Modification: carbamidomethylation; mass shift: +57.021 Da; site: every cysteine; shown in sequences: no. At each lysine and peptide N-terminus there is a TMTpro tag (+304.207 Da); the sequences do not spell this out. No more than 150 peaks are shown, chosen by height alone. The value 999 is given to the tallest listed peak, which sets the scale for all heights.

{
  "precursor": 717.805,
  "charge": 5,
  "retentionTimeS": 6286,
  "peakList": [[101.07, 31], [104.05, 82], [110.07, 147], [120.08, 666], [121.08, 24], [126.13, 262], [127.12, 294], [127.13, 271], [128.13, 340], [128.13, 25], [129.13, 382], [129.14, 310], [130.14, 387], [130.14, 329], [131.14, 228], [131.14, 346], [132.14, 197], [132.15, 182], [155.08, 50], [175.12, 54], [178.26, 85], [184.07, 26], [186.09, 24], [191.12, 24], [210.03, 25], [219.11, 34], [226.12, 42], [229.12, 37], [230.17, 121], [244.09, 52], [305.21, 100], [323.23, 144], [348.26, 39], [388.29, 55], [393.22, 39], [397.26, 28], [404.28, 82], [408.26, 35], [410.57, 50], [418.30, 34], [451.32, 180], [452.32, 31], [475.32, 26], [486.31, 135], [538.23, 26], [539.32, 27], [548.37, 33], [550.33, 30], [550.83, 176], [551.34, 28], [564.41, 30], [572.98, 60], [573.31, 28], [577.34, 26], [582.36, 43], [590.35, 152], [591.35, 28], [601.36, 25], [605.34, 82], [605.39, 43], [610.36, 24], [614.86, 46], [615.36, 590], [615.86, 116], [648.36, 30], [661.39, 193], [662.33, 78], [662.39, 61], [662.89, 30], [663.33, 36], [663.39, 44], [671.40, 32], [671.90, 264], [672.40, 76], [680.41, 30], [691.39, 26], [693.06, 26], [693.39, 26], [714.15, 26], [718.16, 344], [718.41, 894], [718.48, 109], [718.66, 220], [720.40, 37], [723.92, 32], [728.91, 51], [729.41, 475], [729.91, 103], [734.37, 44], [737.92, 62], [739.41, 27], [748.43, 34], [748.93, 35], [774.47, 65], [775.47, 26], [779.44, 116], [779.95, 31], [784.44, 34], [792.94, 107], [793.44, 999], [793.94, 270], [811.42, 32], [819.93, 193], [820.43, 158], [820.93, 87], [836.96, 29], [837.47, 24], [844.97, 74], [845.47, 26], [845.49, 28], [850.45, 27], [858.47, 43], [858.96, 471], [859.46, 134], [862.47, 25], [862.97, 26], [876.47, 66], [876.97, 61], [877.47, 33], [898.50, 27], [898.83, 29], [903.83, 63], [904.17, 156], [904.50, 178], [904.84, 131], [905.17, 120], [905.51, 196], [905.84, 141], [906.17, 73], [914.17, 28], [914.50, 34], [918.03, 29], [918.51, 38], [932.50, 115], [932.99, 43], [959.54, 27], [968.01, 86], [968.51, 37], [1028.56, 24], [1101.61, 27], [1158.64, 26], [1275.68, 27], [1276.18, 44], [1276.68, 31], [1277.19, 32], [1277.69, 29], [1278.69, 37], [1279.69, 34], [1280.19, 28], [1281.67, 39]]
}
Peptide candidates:
1. VADALANAAGHLDDLPGALSALSDLHAHKL 0.90
Modified residues: only the fixed ones; Elemental formula: C146[13C]14H260N40[15N]4O48; Calculated monoisotopic mass: 3583.9608 Da; Intensity explained: 33%; Backbone bonds with an ion: 13 of 29; Neutral mass: 3583.989 Da
Labelled peaks: immonium H 110.07, tag reporter 126.13, tag reporter 127.12, tag reporter 127.13, tag reporter 128.13, tag reporter 128.13, tag reporter 129.13, tag reporter 129.14, tag reporter 130.14, tag reporter 130.14, tag reporter 131.14, tag reporter 131.14, tag reporter 132.14, tag reporter 132.15, whole tag 305.21, b1 404.28, b2 475.32, y2 564.41, b3 590.35, b3 13C 591.35, b11²⁺ 648.36, b4 661.39, b4 13C 662.39, y11²⁺ 748.43, y11²⁺ 13C 748.93, b5 774.47, b5 13C 775.47, b14-NH3²⁺ 811.42, b14²⁺ 819.93, b14²⁺ 13C 820.43, b14²⁺ 13C2 820.93, b15²⁺ 876.47, b15²⁺ 13C 876.97, b15²⁺ 13C2 877.47, b7 959.54, b9 1101.61, b10 1158.64, b11-NH3 1278.69, b11-NH3 13C 1279.69

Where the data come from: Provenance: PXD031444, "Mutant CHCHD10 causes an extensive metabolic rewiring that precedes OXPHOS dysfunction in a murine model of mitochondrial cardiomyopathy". The sample was taken from Mus musculus. Heart tissue was minced, homogenized and lysed in 9 M urea, 50 mM Tris pH 8 with phosphatase and protease inhibitors. LC-MS/MS was run on an Orbitrap Fusion Lumos. Experimental condition: material: heart. The digestion used trypsin. Spectra were recorded on Orbitrap Fusion Lumos using HCD fragmentation.